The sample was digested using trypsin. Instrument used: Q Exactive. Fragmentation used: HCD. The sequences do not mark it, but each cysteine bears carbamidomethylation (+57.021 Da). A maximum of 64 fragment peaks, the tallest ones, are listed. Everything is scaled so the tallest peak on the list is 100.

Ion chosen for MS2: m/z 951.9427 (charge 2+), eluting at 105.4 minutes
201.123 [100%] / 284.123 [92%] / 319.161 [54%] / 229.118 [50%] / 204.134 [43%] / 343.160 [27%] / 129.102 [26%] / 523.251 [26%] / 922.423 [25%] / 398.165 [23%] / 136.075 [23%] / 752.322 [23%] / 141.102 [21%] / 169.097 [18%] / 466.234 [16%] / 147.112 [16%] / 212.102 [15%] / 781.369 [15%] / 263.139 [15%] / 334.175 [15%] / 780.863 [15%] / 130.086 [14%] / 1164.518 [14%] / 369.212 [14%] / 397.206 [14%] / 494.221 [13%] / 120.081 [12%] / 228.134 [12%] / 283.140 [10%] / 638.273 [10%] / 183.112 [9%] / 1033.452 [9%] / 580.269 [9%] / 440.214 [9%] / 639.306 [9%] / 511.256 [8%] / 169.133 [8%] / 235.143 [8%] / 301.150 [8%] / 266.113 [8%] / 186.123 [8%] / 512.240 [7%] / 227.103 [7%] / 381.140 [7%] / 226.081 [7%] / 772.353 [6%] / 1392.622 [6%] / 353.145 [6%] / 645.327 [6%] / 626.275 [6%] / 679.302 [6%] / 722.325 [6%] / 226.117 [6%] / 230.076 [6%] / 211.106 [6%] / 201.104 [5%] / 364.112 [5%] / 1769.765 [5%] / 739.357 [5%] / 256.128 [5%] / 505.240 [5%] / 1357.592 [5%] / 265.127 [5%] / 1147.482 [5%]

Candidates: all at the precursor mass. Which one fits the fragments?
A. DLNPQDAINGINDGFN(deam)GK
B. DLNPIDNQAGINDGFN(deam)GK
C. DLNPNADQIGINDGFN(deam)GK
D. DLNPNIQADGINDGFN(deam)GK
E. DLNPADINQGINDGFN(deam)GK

Option E, DLNPADINQGINDGFN(deam)GK. Looking at matched b and y ions, we get 12 for A, 12 for B, 12 for C, 12 for D and 18 for E.

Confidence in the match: very high, 99%
Matched peaks:
120.081: immonium F
129.102: y1-H2O
130.086: y1-NH3
141.102: internal-PA-CO
147.112: y1
169.097: internal-PA
186.123: y2-H2O
201.123: a2
204.134: y2
211.106: b2-H2O
212.102: internal-NP
228.134: internal-LN
229.118: b2
230.076: internal-ND
283.140: internal-NPA
284.123: internal-PAD
301.150: y3-H2O
319.161: y3
343.160: b3
397.206: internal-PADI
398.165: internal-NPAD
440.214: b4
466.234: y4
494.221: b5-NH3
511.256: b5
523.251: y5
626.275: b6
638.273: y6
639.306: y12++
722.325: b7-NH3
739.357: b7
752.322: y7
772.353: y15-NH3++
780.863: y15++
781.369: y15++ iso1
922.423: y9
1033.452: y10-NH3
1147.482: y11-NH3
1164.518: y11
1392.622: y13